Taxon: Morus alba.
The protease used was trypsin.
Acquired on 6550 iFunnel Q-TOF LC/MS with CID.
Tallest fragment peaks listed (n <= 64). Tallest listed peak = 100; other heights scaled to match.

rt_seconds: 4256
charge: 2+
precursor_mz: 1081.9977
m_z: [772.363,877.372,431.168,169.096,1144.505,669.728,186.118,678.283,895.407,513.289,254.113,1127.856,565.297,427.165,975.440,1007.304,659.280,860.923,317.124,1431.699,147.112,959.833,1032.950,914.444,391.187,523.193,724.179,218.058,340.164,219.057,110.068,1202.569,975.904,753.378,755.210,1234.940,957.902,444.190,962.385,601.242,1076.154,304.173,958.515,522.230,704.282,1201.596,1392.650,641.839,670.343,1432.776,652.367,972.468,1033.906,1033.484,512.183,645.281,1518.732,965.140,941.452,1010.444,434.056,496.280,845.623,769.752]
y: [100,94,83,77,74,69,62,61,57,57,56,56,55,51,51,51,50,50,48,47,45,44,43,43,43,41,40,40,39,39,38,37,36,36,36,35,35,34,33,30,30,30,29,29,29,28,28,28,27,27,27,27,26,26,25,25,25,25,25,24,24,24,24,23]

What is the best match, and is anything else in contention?
NVC(+57.02)GVDSMVSTVAALHMEDK (prob. 99%)

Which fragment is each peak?
147.11 y1, 391.19 y3, 431.17 b4, 522.23 y4, 641.84 y12-H2O^2, 659.28 y5, 772.36 y6, 914.44 y8, 975.44 y18^2, 1201.60 y11, 1431.70 y13, 1518.73 y14

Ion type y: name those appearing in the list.
y1, y3, y4, y5, y6, y8, y11, y13, y14 and y18.

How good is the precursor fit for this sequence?
The theoretical value, m/z 1081.9976, yields a relative error of +0.1 ppm.

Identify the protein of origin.
Cysteine proteinase 15A (L484_019413, W9S1N3, Morus notabilis), residues 348 to 367.